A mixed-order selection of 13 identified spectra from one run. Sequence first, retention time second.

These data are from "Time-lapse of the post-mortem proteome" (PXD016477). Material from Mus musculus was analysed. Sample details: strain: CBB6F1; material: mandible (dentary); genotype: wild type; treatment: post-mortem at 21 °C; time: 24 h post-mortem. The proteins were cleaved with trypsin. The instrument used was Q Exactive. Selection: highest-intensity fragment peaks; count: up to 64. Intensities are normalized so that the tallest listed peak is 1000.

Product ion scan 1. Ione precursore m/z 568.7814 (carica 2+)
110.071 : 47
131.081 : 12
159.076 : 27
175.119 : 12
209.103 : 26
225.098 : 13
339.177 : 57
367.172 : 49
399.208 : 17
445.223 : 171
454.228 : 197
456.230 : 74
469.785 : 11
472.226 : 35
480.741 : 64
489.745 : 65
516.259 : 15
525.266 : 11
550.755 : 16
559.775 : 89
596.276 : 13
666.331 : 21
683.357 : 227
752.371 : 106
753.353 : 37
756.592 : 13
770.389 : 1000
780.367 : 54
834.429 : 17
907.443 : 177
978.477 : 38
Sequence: SAAHSNLGHSR, 99%
What each peak is:
y7: 770.39
y6: 683.36
y8++: 454.23
y8: 907.44
y8-H2O++: 445.22
y7-H2O: 752.37
p-H2O++: 559.78
y4: 456.23
y9++: 489.75
y9-H2O++: 480.74
a4: 339.18
b4: 367.17
imm. H: 110.07
y9: 978.48
b2: 159.08
AH internal: 209.10
y6-NH3: 666.33
y3: 399.21
y10-H2O++: 516.26
HS internal: 225.10
y1: 175.12
a2: 131.08
y10++: 525.27
tR = 21.1 min

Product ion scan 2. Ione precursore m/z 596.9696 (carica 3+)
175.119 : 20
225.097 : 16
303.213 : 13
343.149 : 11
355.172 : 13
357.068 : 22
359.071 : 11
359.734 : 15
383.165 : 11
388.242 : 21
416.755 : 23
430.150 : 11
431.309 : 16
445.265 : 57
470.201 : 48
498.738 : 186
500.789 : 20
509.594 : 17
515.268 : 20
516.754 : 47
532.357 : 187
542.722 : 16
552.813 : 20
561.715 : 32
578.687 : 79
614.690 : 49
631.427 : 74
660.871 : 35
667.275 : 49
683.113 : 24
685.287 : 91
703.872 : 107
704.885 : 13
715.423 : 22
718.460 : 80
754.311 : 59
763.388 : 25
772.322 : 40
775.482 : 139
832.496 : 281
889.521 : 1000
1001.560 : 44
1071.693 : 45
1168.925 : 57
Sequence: ASSHSSQSQGGGSVTKKR, 99%
What each peak is:
y9: 889.52
y8: 832.50
y4: 532.36
y7: 775.48
y14++: 703.87
b7: 685.29
y6: 718.46
y5: 631.43
b8-H2O: 754.31
y9++: 445.27
b7-H2O: 667.28
b5: 470.20
b8: 772.32
y15-H2O++: 763.39
y8++: 416.76
y7++: 388.24
y15+++: 515.27
y10-NH3++: 500.79
y11++: 552.81
y1: 175.12
SH internal: 225.10
y3: 431.31
y6++: 359.73
a4: 355.17
y2: 303.21
b7++: 343.15
b4: 383.17
tR = 19.3 min

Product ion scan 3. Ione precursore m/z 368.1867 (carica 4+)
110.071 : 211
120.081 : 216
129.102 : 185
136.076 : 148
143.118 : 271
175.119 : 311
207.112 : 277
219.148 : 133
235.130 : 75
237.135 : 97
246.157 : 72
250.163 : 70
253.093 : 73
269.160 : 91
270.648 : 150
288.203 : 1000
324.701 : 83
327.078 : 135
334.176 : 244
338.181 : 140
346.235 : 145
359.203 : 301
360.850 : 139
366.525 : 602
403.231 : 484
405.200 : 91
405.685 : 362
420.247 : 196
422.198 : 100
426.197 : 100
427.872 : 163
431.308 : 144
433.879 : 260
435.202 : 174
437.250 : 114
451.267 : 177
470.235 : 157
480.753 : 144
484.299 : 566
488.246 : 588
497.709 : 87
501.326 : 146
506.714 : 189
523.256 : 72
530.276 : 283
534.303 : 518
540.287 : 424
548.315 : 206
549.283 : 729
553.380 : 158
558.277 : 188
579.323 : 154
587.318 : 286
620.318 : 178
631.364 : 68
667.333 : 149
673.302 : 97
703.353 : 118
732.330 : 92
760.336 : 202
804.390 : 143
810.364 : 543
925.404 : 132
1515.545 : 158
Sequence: GLSDHRTYHDLR, 99%
What each peak is:
y2: 288.20
y8++: 549.28
y8+++: 366.53
y3: 403.23
y4: 540.29
y1: 175.12
a2: 143.12
y10+++: 433.88
imm. H: 110.07
HRTY internal: 558.28
y4++: 270.65
imm. Y: 136.08
y7++: 480.75
y6: 804.39
y5: 703.35
y4-NH3: 523.26
tR = 38.7 min

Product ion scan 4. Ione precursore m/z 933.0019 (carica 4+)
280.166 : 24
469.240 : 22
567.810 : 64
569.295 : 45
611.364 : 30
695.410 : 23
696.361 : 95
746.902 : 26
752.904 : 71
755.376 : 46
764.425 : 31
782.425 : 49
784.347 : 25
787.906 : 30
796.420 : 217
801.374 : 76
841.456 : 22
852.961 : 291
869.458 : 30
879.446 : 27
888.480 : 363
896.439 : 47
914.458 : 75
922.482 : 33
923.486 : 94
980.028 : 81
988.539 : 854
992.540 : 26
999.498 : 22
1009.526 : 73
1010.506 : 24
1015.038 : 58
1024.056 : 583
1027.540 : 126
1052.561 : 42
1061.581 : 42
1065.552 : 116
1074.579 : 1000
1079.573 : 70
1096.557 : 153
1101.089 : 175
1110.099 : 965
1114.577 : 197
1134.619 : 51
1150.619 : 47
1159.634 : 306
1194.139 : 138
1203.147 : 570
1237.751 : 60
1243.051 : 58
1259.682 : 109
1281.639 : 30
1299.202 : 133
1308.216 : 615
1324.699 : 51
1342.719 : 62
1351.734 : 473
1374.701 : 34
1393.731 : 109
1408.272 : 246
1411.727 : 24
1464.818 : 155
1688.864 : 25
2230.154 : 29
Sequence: SSASPTGNVLLSPLSVATALSALSLGAEHRTESVIHR, 99%
What each peak is:
y20++: 1074.58
y21++: 1110.10
y18++: 988.54
y25++: 1308.22
y19++: 1024.06
y23++: 1203.15
y26++: 1351.73
y16++: 888.48
y22++: 1159.63
y15++: 852.96
y27++: 1408.27
y14++: 796.42
b12: 1114.58
y21-H2O++: 1101.09
y28++: 1464.82
b12-H2O: 1096.56
y23-H2O++: 1194.14
y25-H2O++: 1299.20
b11: 1027.54
b15-H2O: 1393.73
y24++: 1259.68
y12++: 696.36
y17-NH3++: 923.49
y18-NH3++: 980.03
b9: 801.37
b10: 914.46
b11-H2O: 1009.53
y13++: 752.90
y9++: 567.81
y26-H2O++: 1342.72
y9: 1134.62
y22-H2O++: 1150.62
y5: 611.36
y14-NH3++: 787.91
b9-NH3: 784.35
y7: 841.46
PTGNV internal: 469.24
tR = 125.6 min

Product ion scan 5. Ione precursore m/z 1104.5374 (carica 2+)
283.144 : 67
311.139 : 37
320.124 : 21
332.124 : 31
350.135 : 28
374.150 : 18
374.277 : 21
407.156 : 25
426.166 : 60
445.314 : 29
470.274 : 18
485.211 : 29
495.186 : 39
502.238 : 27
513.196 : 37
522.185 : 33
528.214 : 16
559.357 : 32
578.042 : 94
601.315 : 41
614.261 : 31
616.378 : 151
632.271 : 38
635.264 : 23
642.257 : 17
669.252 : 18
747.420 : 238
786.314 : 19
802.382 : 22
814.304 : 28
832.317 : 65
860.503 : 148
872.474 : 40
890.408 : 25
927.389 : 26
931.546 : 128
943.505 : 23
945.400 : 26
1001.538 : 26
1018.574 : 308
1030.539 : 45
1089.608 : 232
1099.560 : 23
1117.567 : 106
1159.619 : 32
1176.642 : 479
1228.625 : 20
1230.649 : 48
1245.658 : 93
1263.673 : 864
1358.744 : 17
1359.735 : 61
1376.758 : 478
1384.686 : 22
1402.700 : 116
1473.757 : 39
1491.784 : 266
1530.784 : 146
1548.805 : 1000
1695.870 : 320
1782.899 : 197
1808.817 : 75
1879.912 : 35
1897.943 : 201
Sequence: YFDSFGDLSSASAIMGNAKVK, 99%
What each peak is:
y16: 1548.81
y13: 1263.67
y12: 1176.64
y14: 1376.76
y17: 1695.87
y10: 1018.57
y15: 1491.78
y7: 747.42
y11: 1089.61
y19: 1897.94
y18: 1782.90
y6: 616.38
y8: 860.50
y16-H2O: 1530.78
y9: 931.55
y13-H2O: 1245.66
a2: 283.14
b7: 832.32
y14-NH3: 1359.74
b3: 426.17
b4-H2O: 495.19
b4: 513.20
b2: 311.14
y19-H2O: 1879.91
y12-NH3: 1159.62
y5: 559.36
FDS-H2O internal: 332.12
y4: 445.31
FDS internal: 350.14
b7-H2O: 814.30
b8-H2O: 927.39
y10-NH3: 1001.54
b8: 945.40
DSFG internal: 407.16
y3: 374.28
FGD internal: 320.12
MGNA internal: 374.15
b5-H2O: 642.26
y14-H2O: 1358.74
tR = 94.5 min

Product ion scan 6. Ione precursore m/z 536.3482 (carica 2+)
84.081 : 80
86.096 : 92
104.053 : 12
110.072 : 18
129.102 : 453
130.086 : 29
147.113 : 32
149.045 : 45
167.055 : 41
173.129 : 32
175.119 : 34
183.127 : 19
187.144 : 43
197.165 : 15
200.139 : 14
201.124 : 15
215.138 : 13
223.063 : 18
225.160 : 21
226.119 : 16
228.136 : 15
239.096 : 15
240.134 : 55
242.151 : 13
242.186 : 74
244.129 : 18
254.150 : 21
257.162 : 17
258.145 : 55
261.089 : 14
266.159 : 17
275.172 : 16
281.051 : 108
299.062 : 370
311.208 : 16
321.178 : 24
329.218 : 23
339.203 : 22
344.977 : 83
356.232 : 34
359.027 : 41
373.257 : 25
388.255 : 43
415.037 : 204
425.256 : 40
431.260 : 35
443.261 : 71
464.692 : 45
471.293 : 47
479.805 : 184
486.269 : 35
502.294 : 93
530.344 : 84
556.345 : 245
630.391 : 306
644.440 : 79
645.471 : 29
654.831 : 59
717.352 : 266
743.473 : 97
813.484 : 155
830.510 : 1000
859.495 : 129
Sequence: LKSIKNIQK, 99%
What each peak is:
y7: 830.51
y1-H2O: 129.10
y5: 630.39
y8++: 479.81
y7-NH3: 813.48
y6: 743.47
y4: 502.29
imm. L/I: 86.10
imm. K-NH3: 84.08
b2: 242.19
SIKN internal: 443.26
y2-NH3: 258.15
y8-NH3++: 471.29
y3: 388.26
IKN internal: 356.23
y1: 147.11
SI-CO internal: 173.13
y1-NH3: 130.09
b3: 329.22
b2-NH3: 225.16
y2-H2O: 257.16
y2: 275.17
b3-H2O: 311.21
SI internal: 201.12
NI internal: 228.14
NI-CO internal: 200.14
IQ internal: 242.15
tR = 33.4 min

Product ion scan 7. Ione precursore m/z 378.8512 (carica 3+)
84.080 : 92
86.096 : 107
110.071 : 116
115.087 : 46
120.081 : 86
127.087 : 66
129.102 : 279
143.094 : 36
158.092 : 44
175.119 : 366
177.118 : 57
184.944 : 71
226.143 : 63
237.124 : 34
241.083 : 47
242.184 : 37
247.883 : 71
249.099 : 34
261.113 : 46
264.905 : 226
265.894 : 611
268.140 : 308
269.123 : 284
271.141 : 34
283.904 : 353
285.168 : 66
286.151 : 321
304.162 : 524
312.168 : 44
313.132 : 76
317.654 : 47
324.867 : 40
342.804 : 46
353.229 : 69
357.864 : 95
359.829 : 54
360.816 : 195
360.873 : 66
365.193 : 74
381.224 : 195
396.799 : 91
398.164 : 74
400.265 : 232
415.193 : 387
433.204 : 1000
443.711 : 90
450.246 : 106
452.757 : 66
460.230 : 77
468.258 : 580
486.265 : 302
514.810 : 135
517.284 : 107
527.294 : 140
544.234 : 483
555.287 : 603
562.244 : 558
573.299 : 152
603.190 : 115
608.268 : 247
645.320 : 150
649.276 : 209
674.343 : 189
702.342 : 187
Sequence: ERISSEEER, 99%
What each peak is:
y3: 433.20
b5-H2O: 555.29
b4-H2O: 468.26
y4: 562.24
y2: 304.16
y4-H2O: 544.23
y3-H2O: 415.19
y1: 175.12
b2: 286.15
b2-H2O: 268.14
b4: 486.27
b2-NH3: 269.12
y5: 649.28
b3-H2O: 381.22
a6: 674.34
b6: 702.34
b5: 573.30
imm. L/I: 86.10
y1-NH3: 158.09
tR = 27.2 min

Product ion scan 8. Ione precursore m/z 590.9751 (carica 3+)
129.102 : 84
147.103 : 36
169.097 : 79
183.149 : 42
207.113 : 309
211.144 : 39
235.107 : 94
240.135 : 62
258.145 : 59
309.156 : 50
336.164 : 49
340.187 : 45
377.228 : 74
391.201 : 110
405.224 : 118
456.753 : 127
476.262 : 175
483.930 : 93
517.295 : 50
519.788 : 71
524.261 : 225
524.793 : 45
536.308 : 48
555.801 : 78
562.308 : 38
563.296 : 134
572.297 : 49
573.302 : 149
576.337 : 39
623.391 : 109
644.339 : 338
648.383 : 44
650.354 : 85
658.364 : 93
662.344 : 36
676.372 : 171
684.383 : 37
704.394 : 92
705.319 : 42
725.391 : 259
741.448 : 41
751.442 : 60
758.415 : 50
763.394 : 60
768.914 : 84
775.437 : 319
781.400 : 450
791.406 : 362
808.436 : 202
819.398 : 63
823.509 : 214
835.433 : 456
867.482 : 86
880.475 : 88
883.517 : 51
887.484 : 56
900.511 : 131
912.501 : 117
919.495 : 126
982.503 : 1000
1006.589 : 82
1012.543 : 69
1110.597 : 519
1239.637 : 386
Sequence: SFSPLEKFGQNFLEK, 99%
What each peak is:
y8: 982.50
y9: 1110.60
y7: 835.43
y10: 1239.64
a2: 207.11
y12++: 725.39
b2: 235.11
y12+++: 483.93
y5: 650.35
y13++: 768.91
y1-H2O: 129.10
y9++: 555.80
y2-H2O: 258.15
y4: 536.31
PLE internal: 340.19
tR = 93.6 min

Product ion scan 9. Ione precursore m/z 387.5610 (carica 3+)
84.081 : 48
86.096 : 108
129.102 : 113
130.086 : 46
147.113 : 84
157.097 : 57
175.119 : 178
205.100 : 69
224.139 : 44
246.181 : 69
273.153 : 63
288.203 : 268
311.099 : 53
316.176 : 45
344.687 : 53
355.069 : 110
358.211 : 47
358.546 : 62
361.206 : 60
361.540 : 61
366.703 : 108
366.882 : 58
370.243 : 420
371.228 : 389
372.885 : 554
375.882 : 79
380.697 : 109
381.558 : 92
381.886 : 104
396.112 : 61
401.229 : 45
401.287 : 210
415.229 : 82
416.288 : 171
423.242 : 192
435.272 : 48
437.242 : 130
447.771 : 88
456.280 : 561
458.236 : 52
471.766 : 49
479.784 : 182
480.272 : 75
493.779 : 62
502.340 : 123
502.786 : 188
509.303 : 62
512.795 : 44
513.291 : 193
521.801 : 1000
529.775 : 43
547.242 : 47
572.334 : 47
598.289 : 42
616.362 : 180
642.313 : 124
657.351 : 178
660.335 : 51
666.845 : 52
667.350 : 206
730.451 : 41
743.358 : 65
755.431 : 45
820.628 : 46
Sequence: TMRRNTILR, 99%
What each peak is:
y8-NH3++: 521.80
y7-NH3++: 456.28
y2: 288.20
y3: 401.29
y1: 175.12
b7++: 437.24
b5-NH3: 642.31
y4: 502.34
b6++: 380.70
imm. L/I: 86.10
p-NH3+++: 381.89
p-H2O+++: 381.56
a2: 205.10
b6-NH3: 743.36
b4++: 273.15
b8++: 493.78
a3: 361.21
tR = 34.8 min

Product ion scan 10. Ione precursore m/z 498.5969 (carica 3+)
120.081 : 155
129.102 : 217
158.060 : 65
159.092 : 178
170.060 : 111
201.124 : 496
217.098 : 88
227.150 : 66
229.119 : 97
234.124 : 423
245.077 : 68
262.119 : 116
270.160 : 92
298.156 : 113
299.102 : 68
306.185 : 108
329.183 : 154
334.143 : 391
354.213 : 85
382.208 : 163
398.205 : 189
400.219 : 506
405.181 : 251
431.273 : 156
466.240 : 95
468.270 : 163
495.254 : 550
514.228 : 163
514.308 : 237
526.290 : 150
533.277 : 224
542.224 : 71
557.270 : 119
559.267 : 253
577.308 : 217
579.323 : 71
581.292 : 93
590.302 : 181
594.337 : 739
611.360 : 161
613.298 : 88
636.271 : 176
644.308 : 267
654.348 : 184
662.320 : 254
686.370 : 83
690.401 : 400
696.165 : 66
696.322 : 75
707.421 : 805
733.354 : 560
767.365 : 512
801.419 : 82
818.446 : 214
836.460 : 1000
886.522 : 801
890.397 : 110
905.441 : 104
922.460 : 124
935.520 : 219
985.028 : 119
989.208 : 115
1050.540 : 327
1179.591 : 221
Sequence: WKEDVELYRQK, 99%
What each peak is:
y6: 836.46
y5: 707.42
y4: 594.34
y5-NH3: 690.40
y8: 1050.54
y9: 1179.59
y7: 935.52
y1-H2O: 129.10
y4-NH3: 577.31
y6-H2O: 818.45
y10++: 654.35
y9++: 590.30
imm. W: 159.09
y7++: 468.27
y3: 431.27
b2-NH3: 298.16
y9-H2O++: 581.29
y5++: 354.21
b4-NH3: 542.22
tR = 53.1 min

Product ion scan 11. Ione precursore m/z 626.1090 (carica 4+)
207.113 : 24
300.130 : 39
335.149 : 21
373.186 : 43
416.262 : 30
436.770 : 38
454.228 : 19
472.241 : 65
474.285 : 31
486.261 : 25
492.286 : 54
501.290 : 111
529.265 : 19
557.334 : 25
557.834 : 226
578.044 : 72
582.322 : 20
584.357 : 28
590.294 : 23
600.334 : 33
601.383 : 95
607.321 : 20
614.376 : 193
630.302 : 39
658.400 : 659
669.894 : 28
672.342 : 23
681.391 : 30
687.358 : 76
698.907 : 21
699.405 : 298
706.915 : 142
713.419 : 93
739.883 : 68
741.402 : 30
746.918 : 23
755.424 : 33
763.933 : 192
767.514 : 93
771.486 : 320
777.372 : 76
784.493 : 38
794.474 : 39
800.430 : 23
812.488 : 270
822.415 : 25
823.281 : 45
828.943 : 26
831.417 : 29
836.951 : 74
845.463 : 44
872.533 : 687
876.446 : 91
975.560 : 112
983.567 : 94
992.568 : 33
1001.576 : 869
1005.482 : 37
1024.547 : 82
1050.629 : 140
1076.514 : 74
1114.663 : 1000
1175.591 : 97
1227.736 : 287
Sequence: VKVGLSDLYNGQILETIGGKQLR, 99%
What each peak is:
y10: 1114.66
y9: 1001.58
y8: 872.53
y6: 658.40
y7: 771.49
b7: 699.41
y11: 1227.74
b8: 812.49
y10++: 557.83
y11++: 614.38
y14++: 763.93
y13++: 706.92
b9: 975.56
y9++: 501.29
y5: 601.38
y9-H2O: 983.57
y15-NH3++: 836.95
y9-H2O++: 492.29
y15++: 845.46
b8-H2O: 794.47
NGQ internal: 300.13
y8++: 436.77
a8: 784.49
y14-NH3++: 755.42
b7-H2O: 681.39
y3: 416.26
y12-NH3++: 669.89
y5-NH3: 584.36
tR = 96.1 min

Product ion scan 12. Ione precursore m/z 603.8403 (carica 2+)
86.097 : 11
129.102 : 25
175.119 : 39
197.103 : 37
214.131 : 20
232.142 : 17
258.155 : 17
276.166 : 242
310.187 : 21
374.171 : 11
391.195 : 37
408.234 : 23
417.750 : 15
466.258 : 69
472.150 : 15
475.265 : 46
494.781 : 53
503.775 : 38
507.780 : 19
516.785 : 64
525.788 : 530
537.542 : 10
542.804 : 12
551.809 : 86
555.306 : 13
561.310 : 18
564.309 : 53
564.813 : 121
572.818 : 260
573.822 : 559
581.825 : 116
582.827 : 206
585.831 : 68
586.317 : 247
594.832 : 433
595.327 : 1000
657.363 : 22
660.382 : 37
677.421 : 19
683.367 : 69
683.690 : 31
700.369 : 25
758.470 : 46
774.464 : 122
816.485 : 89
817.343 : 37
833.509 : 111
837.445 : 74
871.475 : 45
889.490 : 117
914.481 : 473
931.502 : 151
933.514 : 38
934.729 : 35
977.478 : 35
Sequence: GRLYGLRDTR, 95%
What each peak is:
p-NH3++: 595.33
b8-NH3: 914.48
p-H2O++: 594.83
y2: 276.17
b8: 931.50
b7: 816.49
b8++: 466.26
b9++: 516.79
y1: 175.12
b2-NH3: 197.10
y3: 391.20
b6: 660.38
y6-NH3: 700.37
b3-NH3: 310.19
b2: 214.13
b9-H2O++: 507.78
y2-H2O: 258.16
imm. L/I: 86.10
y3-NH3: 374.17
tR = 41.0 min

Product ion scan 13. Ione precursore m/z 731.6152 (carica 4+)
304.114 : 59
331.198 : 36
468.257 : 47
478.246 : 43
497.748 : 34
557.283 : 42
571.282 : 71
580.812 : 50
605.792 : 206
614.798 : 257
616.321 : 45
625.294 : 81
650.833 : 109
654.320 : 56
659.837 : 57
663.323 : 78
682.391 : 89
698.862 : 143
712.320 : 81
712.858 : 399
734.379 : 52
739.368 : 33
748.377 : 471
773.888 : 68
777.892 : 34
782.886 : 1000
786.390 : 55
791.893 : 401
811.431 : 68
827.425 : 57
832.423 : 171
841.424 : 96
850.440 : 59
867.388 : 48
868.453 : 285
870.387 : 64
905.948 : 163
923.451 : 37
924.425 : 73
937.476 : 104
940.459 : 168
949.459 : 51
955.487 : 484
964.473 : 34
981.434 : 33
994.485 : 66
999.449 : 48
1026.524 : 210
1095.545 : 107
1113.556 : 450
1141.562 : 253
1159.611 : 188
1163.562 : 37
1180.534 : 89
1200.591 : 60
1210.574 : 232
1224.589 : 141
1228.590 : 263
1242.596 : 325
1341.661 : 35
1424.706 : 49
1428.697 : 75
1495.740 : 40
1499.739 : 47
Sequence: TYHDLRHAFSPVASVESASGETLHSPK, 99%
What each peak is:
b14-H2O++: 782.89
y9: 955.49
b13++: 748.38
y11: 1113.56
b14++: 791.89
b12++: 712.86
y12: 1242.60
y8: 868.45
b10: 1228.59
b10++: 614.80
b9: 1141.56
b10-H2O: 1210.57
y10: 1026.52
b10-H2O++: 605.79
b15-H2O++: 832.42
b17-H2O++: 940.46
b16++: 905.95
y12-H2O: 1224.59
y11-H2O: 1095.55
y9-H2O: 937.48
b15++: 841.42
y6: 682.39
b11++: 663.32
y14: 1428.70
b9++: 571.28
y7: 811.43
b8: 994.49
a10: 1200.59
y8-H2O: 850.44
b11-H2O++: 654.32
b6: 786.39
b17++: 949.46
b12: 1424.71
y15: 1499.74
y4: 468.26
y9++: 478.25
y11++: 557.28
b13: 1495.74
b7: 923.45
y3: 331.20
y13: 1341.66
b8++: 497.75
b13-H2O++: 739.37
tR = 68.7 min